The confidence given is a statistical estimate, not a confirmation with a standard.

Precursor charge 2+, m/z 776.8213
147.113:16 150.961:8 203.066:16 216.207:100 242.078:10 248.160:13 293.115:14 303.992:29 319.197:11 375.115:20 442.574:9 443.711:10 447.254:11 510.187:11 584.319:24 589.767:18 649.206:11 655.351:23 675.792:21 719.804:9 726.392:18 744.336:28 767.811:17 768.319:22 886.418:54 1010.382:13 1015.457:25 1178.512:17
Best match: DSGDYEC[Carbamidomethyl]AAHQATK (prob. 99%)
Modifications: carbamidomethylation on C7; Formula: C62H93N19O26S; Theoretical neutral mass: 1551.6260 Da; Backbone bonds with an ion: 11 of 13; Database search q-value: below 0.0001; Protein: Platelet-derived growth factor receptor alpha (PDGFRA, A0A3Q1ME99); Position in protein: 284-297; Precursor neutral mass: 1551.628 Da; Order taken from the database: D1-S2, G3-D4
Identified fragments: 147.113 y1, 248.160 y2, 319.197 y3, 447.254 y4, 584.319 y5, 655.351 y6, 726.392 y7, 886.418 y8, 443.711 y8 2+, 1015.457 y9, 1178.512 y10, 589.767 y10 2+, 675.792 y12 2+, 203.066 b2, 375.115 b4, 242.078 b3-H2O, 649.206 b6-H2O, 767.811 p-H2O 2+, 768.319 p-NH3 2+, 293.115 internal YE

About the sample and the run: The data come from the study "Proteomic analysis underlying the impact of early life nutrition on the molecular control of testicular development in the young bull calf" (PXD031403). The material is from Bos taurus. Sample conditions: material: testes parenchyma. Protease used: trypsin. Measured on Q Exactive (HCD).